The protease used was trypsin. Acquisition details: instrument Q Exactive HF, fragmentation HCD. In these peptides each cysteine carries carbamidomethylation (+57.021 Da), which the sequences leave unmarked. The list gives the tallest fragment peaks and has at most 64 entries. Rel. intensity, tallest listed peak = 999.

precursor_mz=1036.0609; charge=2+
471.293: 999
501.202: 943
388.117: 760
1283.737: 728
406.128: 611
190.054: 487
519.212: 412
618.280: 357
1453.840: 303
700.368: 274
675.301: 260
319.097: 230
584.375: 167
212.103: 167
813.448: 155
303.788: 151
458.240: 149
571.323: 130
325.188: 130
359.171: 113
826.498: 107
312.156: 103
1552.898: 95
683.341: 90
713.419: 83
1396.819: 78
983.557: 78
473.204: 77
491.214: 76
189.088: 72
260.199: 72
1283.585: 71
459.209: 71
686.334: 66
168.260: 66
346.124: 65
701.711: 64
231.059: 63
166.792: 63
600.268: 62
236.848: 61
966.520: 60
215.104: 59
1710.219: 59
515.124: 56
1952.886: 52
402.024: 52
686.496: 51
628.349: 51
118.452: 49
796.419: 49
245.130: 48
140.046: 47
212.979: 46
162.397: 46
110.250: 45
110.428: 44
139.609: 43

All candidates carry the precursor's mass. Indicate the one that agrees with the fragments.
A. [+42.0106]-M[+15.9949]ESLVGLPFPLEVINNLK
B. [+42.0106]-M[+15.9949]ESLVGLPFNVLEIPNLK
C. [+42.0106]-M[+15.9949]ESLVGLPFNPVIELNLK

Which one? B, [+42.0106]-M[+15.9949]ESLVGLPFNVLEIPNLK. b and y ions matched in the spectrum: 11 for A, 15 for B and 11 for C.

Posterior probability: 0.99
Peaks accounted for:
b1	190.054
internal PN	212.103
internal PF	245.130
y2	260.199
b2	319.097
internal IPN	325.188
internal PFN	359.171
b3-H2O	388.117
b3	406.128
internal PFNV	458.240
y4	471.293
a4	491.214
b4-H2O	501.202
b4	519.212
internal PFNVL	571.323
y5	584.375
b5-H2O	600.268
b5	618.280
b6	675.301
internal PFNVLE	700.368
y6	713.419
y7	826.498
y11	1283.737
y12	1396.819
y13	1453.840
y14	1552.898